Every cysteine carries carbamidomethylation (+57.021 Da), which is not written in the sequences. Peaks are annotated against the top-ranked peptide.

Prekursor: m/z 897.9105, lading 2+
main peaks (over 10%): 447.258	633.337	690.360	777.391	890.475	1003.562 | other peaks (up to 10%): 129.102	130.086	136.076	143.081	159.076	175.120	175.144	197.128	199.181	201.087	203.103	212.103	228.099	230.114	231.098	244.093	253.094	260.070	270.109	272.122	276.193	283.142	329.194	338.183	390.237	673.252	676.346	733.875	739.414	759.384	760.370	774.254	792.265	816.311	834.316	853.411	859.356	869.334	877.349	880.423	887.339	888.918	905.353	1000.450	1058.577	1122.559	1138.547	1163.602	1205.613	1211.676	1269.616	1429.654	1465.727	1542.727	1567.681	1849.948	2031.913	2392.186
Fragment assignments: 136.076 = immonium Y, 175.120 = y1, 253.094 = b2, 338.183 = a3, 888.918 = p-H2O 2+, 1122.559 = y10, 1269.616 = y11, 1429.654 = y12, 1542.727 = y13
Top hit: DHLCFYEAELVGEGR (0.90)
Calculated monoisotopic mass: 1793.8043 Da
Mass error: +1.2 ppm
Share of listed intensity explained: 6%
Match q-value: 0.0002
Order not shown by the fragments: D1-H2, Y6-G14

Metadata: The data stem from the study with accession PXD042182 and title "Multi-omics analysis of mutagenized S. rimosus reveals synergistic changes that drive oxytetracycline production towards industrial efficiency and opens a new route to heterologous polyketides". Organism(s): Streptomyces rimosus subsp. rimosus. Sample details: material: cells. For digestion, trypsin was used. Data were collected on Q Exactive HF. Multiply charged fragments may be listed at their singly charged m/z, since the data were charge-deconvoluted.